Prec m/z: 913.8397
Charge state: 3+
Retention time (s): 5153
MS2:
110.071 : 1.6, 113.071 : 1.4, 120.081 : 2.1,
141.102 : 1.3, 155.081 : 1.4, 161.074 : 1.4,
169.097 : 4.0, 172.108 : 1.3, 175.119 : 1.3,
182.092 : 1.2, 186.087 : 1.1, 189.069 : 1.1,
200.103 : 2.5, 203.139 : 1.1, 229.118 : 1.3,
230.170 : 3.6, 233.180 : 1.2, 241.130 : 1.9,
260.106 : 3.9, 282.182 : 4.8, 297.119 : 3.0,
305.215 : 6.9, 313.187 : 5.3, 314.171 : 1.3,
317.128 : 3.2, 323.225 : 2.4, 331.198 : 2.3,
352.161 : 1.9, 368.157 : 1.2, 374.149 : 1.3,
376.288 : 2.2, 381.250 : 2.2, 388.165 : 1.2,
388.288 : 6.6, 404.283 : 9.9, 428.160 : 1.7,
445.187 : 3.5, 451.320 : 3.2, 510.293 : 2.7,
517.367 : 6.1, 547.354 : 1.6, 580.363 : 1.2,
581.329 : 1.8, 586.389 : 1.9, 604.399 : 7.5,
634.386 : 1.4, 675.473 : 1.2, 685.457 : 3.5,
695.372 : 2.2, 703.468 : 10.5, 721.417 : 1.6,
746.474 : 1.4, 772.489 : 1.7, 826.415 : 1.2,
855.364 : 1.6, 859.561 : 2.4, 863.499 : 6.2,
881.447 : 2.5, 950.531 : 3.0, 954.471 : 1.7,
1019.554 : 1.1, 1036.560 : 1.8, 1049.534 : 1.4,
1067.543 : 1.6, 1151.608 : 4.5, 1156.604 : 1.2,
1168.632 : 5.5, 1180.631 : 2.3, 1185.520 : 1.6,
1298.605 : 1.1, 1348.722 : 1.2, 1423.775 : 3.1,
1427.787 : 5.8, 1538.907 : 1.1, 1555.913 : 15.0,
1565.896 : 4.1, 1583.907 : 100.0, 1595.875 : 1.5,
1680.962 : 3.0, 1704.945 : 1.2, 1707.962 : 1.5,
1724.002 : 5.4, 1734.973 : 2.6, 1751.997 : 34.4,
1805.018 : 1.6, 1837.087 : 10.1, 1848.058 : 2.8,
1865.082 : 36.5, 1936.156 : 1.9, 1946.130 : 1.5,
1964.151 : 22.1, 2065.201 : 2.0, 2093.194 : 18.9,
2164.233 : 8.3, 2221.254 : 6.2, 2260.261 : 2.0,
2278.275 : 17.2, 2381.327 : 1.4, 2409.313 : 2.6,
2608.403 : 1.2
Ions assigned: 203.14 -> y2 +AL; 331.20 -> y3 +Q; 1156.60 -> y12; 404.28 -> b1 +(+304.21)-V; 517.37 -> b2 +L; 604.40 -> b3 +S; 703.47 -> b4 +V; 863.50 -> b5 +C(+57.02); 950.53 -> b6 +S; 1151.61 -> b8 +SN; 1583.91 -> b9 +K(+304.21); 1680.96 -> b10 +P; 1752.00 -> b11 +A; 1865.08 -> b12 +I; 1964.15 -> b13 +V; 2093.19 -> b14 +E; 2164.23 -> b15 +A; 2221.25 -> b16 +G; 2278.28 -> b17 +G; 2409.31 -> b18 +M; 2608.40 -> b20 +QA; 313.19 -> y3-H2O; 314.17 -> y3-NH3; 586.39 -> b3-H2O; 685.46 -> b4-H2O; 1019.55 -> b7-H2O; 1565.90 -> b9-H2O; 1734.97 -> b11-NH3; 1848.06 -> b12-NH3; 1946.13 -> b13-H2O; 2260.26 -> b17-H2O; 376.29 -> a1; 675.47 -> a4; 1555.91 -> a9; 1724.00 -> a11; 1837.09 -> a12; 1936.16 -> a13; 2065.20 -> a14; 2381.33 -> a18; 141.10 -> internal PA-CO; 161.07 -> internal GM-CO; 169.10 -> internal PA; 172.11 -> internal QA-CO; 186.09 -> internal AGG; 189.07 -> internal GM; 200.10 -> internal QA; 229.12 -> internal VE; 260.11 -> internal VC(+57.02); 282.18 -> internal PAI; 317.13 -> internal GMQ; 374.15 -> internal GGMQ; 381.25 -> internal PAIV; 388.17 -> internal GMQA; 510.29 -> internal PAIVE; 547.35 -> internal NK(+304.21); 581.33 -> internal PAIVEA; 634.39 -> internal SNK(+304.21); 721.42 -> internal SSNK(+304.21); 305.22 -> tag ion
Candidate sequences:
1. (+304.21)-VLSVC(+57.02)SSNK(+304.21)PAIVEAGGMQAL	0.99
Modifications: a TMTpro tag on the N-terminus, carbamidomethylation on C5 and a TMTpro tag on K9 | Chemical formula: C106[13C]14H205N27[15N]4O36S2 | Precursor mass error: +0.6 ppm | Explained intensity: 83% | Backbone bonds with an ion: 19 of 20 | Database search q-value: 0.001 | Precursor neutral mass: 2738.497 Da | Order not shown by the fragments: S7-N8

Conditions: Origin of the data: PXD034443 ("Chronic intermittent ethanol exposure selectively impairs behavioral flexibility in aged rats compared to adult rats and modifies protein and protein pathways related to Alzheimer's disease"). Organism: Rattus norvegicus. Recorded for this sample: material: hippocampus; time: young adult (8 weeks old at start); tmt mix: ethanol gavage and water gavage rats; fraction: 13. Protein digestion was performed with trypsin. Spectrometer: Q Exactive HF.